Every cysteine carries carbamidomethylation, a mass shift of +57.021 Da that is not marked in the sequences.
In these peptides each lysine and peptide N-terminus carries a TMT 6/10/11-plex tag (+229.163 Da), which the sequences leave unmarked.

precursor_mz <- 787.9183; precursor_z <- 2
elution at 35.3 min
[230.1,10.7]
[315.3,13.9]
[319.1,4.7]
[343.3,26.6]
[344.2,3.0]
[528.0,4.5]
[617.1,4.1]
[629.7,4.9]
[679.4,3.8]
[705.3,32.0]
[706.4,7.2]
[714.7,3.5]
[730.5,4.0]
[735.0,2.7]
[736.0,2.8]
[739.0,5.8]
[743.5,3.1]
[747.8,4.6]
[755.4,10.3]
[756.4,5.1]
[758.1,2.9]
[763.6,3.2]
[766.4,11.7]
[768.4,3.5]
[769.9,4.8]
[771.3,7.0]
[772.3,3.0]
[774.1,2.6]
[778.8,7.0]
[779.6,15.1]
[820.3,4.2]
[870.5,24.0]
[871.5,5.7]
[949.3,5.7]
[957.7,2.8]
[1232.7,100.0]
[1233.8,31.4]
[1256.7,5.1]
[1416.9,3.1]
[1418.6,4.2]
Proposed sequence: IPSVEDSLGEGSR
Reliability: high, 99%
Mods: only the fixed ones
Formula: C63[13C]4H112N17[15N]O25
Calculated monoisotopic mass: 1573.8151 Da
Intensity explained: 69%
Protein: 182 kDa tankyrase-1-binding protein (TNKS1BP1, Q9C0C2)
Location: 1002-1014
Species: Homo sapiens
Neutral mass: 1573.822 Da
Residues whose order the peaks leave open: P2-V4, L8-E10, G11-R13
Assignments: 315.3 [a1], 319.1 [y3], 343.3 [b1], 705.3 [y7], 706.4 [y7 13C], 755.4 [b5], 756.4 [b5 13C], 820.3 [y8], 870.5 [b6], 871.5 [b6 13C], 949.3 [y9], 957.7 [b7], 1232.7 [y12], 1233.8 [y12 13C], 1256.7 [b10]

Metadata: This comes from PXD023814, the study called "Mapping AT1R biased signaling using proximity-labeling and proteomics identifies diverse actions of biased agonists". Biological source: Homo sapiens. The sample: material: cells (streptavidin-enriched proximity-labeled proteins); genotype: doxycycline-inducible AT1R-APEX overexpression; extract: biotin-streptavidin enrichment; method: TMT multiplexed labeling, Orbitrap. The digesting enzyme was trypsin. The data were collected using CID fragmentation. Expect fragment mass errors of up to 0.5 m/z.